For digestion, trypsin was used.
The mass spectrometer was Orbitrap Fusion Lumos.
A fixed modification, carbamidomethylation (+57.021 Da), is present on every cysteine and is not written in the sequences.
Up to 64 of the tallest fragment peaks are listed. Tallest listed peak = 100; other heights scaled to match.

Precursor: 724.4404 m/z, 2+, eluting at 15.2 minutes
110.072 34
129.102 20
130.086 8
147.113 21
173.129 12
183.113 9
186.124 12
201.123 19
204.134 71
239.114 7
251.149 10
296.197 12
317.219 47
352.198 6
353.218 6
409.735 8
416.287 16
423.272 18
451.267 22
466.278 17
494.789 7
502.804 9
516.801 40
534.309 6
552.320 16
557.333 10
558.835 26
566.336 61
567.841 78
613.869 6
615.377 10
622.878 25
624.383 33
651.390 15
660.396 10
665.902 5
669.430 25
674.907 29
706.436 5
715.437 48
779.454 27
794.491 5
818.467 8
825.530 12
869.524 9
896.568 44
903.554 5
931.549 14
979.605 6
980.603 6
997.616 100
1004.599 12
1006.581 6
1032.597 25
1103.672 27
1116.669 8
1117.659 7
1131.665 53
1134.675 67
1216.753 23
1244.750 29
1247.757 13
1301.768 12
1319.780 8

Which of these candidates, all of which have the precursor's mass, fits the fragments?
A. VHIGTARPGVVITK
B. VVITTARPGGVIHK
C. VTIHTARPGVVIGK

Answer C: VTIHTARPGVVIGK.

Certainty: 0.99
Annotation:
y1+ +K 147.113
y2+ +G 204.134
y3+ +I 317.219
y4+ +V 416.287
y7+ +PGV 669.430
y8+ +R 825.530
y9+ +A 896.568
y10+ +T 997.616
y11+ +H 1134.675
y11++ 567.841
y12+ +I 1247.757
y12++ 624.383
y13++ +T 674.907
b2+ +VT 201.123
b4+ +IH 451.267
b5+ +T 552.320
b7+ +AR 779.454
b10+ +PGV 1032.597
b10++ 516.801
b11+ +V 1131.665
b11++ 566.336
b12+ +I 1244.750
b12++ 622.878
b13+ +G 1301.768
b13++ 651.390
y1-H2O+ 129.102
y1-NH3+ 130.086
y2-H2O+ 186.124
y10-H2O+ 979.605
y11-H2O+ 1116.669
y11-NH3+ 1117.659
y11-H2O++ 558.835
y12-H2O++ 615.377
y13-H2O++ 665.902
b2-H2O+ 183.113
b3-H2O+ 296.197
b5-H2O+ 534.309
b11-H2O++ 557.333
b12-H2O++ 613.869
a2+ 173.129
a4+ 423.272
a10+ 1004.599
a11+ 1103.672
a12+ 1216.753
precursor-H2O++ 715.437
internal HT 239.114
internal IH 251.149
internal TIH 352.198
internal PGVV 353.218
imm H 110.072
y10-H2O+ isotope 980.603